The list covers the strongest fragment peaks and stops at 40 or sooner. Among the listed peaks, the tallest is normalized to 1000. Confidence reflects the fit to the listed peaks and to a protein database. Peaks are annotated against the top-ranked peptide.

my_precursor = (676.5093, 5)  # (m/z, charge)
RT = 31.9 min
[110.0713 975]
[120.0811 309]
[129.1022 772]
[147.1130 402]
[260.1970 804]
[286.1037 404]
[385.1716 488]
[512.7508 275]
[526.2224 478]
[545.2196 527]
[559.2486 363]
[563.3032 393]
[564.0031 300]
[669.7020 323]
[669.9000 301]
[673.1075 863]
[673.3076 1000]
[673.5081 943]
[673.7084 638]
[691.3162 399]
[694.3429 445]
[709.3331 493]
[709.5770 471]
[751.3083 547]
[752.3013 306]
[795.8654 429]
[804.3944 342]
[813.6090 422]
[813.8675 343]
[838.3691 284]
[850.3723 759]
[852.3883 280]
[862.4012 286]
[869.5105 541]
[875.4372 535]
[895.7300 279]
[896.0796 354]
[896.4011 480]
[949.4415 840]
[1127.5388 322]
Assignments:
mz,ion
147.1130,y1
260.1970,y2
563.3032,y5
694.3429,y6
1127.5388,y10
795.8654,y14 2+
709.3331,y19 3+
545.2196,b5
526.2224,b14 3+
838.3691,b15 2+
559.2486,b15 3+
895.7300,b24 3+
129.1022,y1-H2O
804.3944,y7-H2O
673.1075,parent-NH3 5+
110.0713,H immonium
120.0811,F immonium
673.3076,parent-NH3 5+ 13C
673.5081,parent-NH3 5+ 13C2
673.7084,parent-NH3 5+ 13C3
Proposed peptide: KDGEDLHEDVDHGEVLPNHDGTFQMSTDLK (confidence 0.90)
Chemical formula: C142H216N40O54S | Matched intensity: 56% | Backbone bonds with an ion: 10 of 29 | Measured neutral mass: 3377.510 Da

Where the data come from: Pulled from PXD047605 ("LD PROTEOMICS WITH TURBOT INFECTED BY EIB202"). This one is from Scophthalmus maximus. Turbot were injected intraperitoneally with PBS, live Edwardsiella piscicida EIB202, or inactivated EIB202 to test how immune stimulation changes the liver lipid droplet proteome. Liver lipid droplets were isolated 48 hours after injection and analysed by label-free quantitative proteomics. Sample details: material: liver lipid droplets; time: 48 hours post-injection; treatment: PBS injection (control). The sample was digested using trypsin. The mass spectrometer used was Q Exactive HF, with HCD as the fragmentation method.